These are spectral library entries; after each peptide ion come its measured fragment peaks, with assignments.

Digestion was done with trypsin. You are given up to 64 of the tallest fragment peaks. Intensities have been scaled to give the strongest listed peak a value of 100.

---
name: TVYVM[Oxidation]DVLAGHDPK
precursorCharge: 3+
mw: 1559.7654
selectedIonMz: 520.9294
mz: [120.081, 127.087, 128.107, 129.102, 130.086, 136.076, 137.133, 147.113, 149.045, 155.107, 155.118, 166.086, 167.055, 173.129, 175.087, 175.119, 183.112, 185.165, 195.088, 201.123, 221.092, 226.155, 235.144, 244.165, 247.111, 251.068, 253.093, 263.070, 263.139, 266.125, 292.105, 298.140, 299.062, 301.059, 310.115, 334.143, 344.977, 359.194, 362.138, 364.186, 381.151, 410.175, 416.037, 461.204, 475.223, 494.236, 496.253, 525.201, 553.273, 593.304, 596.272, 624.312, 708.329, 737.393, 791.368, 836.465, 855.366, 890.438, 951.490, 954.436, 1034.525, 1053.502, 1098.521, 1117.495]
intensity: [5, 2, 7, 14, 3, 37, 2, 9, 2, 3, 3, 4, 4, 100, 1, 4, 2, 2, 2, 19, 2, 9, 30, 50, 3, 5, 7, 8, 9, 2, 1, 2, 10, 4, 10, 2, 2, 2, 10, 3, 14, 3, 2, 3, 2, 13, 2, 7, 6, 5, 3, 10, 6, 10, 7, 3, 8, 2, 5, 2, 5, 3, 3, 2]
annotation: [null, null, null, "y(1)-H2O+", "y(1)-NH3+", "Imm-Y", null, "y(1)+", null, null, null, null, null, "a(2)+", null, null, "b(2)-H2O+", null, "int GH", "b(2)+", null, "y(2)-H2O+", "int VY-CO", "y(2)+", "int VM[Oxidation]", null, "int HD", "int M[Oxidation]D", "int VY", "int AGH", null, null, null, null, "int GHD", null, null, "y(3)+", "int VM[Oxidation]D", "b(3)+", "int AGHD", "int YVM[Oxidation]", null, "int VM[Oxidation]DV", "int M[Oxidation]DVL", null, "y(4)+", "int YVM[Oxidation]D", "y(5)+", null, null, "y(6)+", null, "y(7)+", null, "y(8)+", null, null, "y(9)+", null, "y(10)-CH4SO+", null, "y(10)+", null]
ID confidence: 99%

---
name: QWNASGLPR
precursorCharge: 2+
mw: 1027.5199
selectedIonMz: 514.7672
mz: [120.081, 127.087, 129.102, 130.065, 132.081, 133.060, 136.076, 139.051, 141.102, 155.083, 156.077, 157.108, 158.093, 159.092, 165.055, 175.119, 182.081, 186.088, 187.144, 200.139, 201.123, 207.112, 212.140, 215.141, 225.101, 228.134, 246.158, 253.119, 255.145, 269.140, 270.123, 272.172, 283.102, 287.151, 297.135, 298.119, 385.256, 400.233, 411.178, 412.162, 433.255, 442.277, 455.052, 483.199, 496.272, 497.251, 505.762, 529.310, 600.347, 656.352, 674.359, 684.403, 697.365, 704.336, 714.392, 725.357, 744.411, 745.433, 773.432, 798.453, 799.451, 816.474, 844.469, 900.467]
intensity: [15, 6, 10, 43, 12, 8, 84, 6, 11, 6, 12, 8, 16, 18, 25, 41, 53, 10, 7, 22, 6, 7, 6, 10, 9, 12, 6, 9, 60, 66, 52, 40, 13, 26, 23, 24, 7, 11, 15, 19, 9, 42, 9, 8, 5, 8, 36, 79, 48, 10, 12, 16, 14, 6, 100, 10, 8, 33, 14, 8, 8, 19, 13, 13]
annotation: [null, null, null, null, null, null, null, null, null, null, null, "y(1)-H2O+", "y(1)-NH3+", "Imm-W", null, "y(1)+", null, "int NA", null, null, null, null, null, null, null, null, null, null, "y(2)-NH3+", null, null, "y(2)+", null, "a(2)+", "b(2)-H2O+", "b(2)-NH3+", "y(3)+", null, "b(3)-H2O+", "b(3)-NH3+", null, "y(4)+", null, "b(4)-NH3+", null, null, "prec-H2O++", "y(5)+", "y(6)+", null, null, null, "y(7)-NH3+", null, "y(7)+", null, null, null, null, null, null, null, null, "y(8)+"]
ID confidence: 99%

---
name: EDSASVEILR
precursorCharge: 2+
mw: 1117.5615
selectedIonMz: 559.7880
mz: [120.081, 127.086, 128.070, 129.102, 131.081, 131.129, 136.076, 141.102, 147.112, 155.082, 156.076, 156.114, 158.092, 159.077, 159.112, 175.119, 175.133, 181.060, 184.071, 199.071, 199.180, 201.123, 202.082, 215.140, 217.082, 227.065, 228.099, 229.118, 230.077, 243.133, 245.077, 246.156, 251.068, 251.102, 254.150, 271.176, 286.103, 288.203, 296.088, 314.098, 316.151, 339.130, 343.177, 367.124, 376.112, 385.133, 393.139, 401.286, 454.156, 487.301, 516.314, 530.329, 542.315, 588.307, 602.359, 615.339, 616.363, 629.399, 698.416, 716.430, 787.468, 874.498, 889.445, 932.515]
intensity: [31, 8, 10, 20, 12, 16, 100, 6, 9, 7, 20, 6, 15, 12, 9, 78, 8, 17, 8, 17, 17, 11, 14, 6, 18, 28, 7, 7, 29, 6, 19, 7, 7, 9, 9, 11, 8, 18, 16, 22, 7, 17, 6, 7, 6, 13, 11, 22, 9, 6, 38, 47, 14, 7, 12, 6, 9, 35, 6, 83, 19, 33, 22, 8]
annotation: [null, null, null, null, "int SA-CO", null, null, null, null, null, null, null, "y(1)-NH3+", "int SA", null, "y(1)+", null, null, null, null, null, "int VE-CO", null, "int EI-CO", "a(2)+", "b(2)-H2O+", null, "int VE", null, "int EI", "b(2)+", null, null, null, null, "y(2)-NH3+", null, "y(2)+", null, "b(3)-H2O+", "int SVE", null, null, null, null, "b(4)-H2O+", null, "y(3)+", null, null, null, "y(4)+", null, null, null, null, null, "y(5)+", "y(6)-H2O+", "y(6)+", "y(7)+", "y(8)+", null, null]
ID confidence: 99%